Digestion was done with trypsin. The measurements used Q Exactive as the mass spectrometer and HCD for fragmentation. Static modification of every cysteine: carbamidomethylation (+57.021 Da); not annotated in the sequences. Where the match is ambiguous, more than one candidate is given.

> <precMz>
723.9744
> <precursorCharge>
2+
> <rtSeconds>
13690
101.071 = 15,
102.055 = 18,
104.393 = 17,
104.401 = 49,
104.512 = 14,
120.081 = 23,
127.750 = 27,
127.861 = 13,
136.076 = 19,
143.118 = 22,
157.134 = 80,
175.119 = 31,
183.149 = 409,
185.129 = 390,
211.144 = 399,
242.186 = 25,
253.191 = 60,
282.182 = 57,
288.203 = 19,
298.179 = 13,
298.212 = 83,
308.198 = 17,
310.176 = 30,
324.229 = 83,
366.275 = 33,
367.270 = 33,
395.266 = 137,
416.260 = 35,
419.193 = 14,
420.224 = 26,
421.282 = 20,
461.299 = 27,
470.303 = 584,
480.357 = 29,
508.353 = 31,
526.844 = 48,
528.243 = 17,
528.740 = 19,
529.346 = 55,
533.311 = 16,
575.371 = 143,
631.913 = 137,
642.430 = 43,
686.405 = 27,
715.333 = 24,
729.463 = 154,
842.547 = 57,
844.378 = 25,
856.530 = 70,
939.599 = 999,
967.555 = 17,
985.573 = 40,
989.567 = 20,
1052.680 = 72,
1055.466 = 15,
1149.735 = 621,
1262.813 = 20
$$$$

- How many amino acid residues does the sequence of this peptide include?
  Length: 13 residues.

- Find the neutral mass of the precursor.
  1445.934 Da [(m/z − 1.00728) × 2].

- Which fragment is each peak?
  175.119	y1 +R
288.203	y2 +L
416.260	y3 +Q
529.346	y4 +L
642.430	y5 +L
729.463	y6 +S
842.547	y7 +L
939.599	y8 +P
470.303	y8^2
1052.680	y9 +L
526.844	y9^2
1149.735	y10 +P
575.371	y10^2
1262.813	y11 +L
631.913	y11^2
185.129	b2 +LA
298.212	b3 +L
395.266	b4 +P
508.353	b5 +L
461.299	y8-18^2
157.134	a2
367.270	a4
480.357	a5
183.149	int LP-28
211.144	int LP
282.182	int ALP
308.198	int PLP
324.229	int LPL
421.282	int LPLP
101.071	Imm-Q

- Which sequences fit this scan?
  LALPLPLSLLQLR
Probability correct: 99%

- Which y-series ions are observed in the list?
  y1, y2, y3, y4, y5, y6, y7, y8, y9, y10 and y11.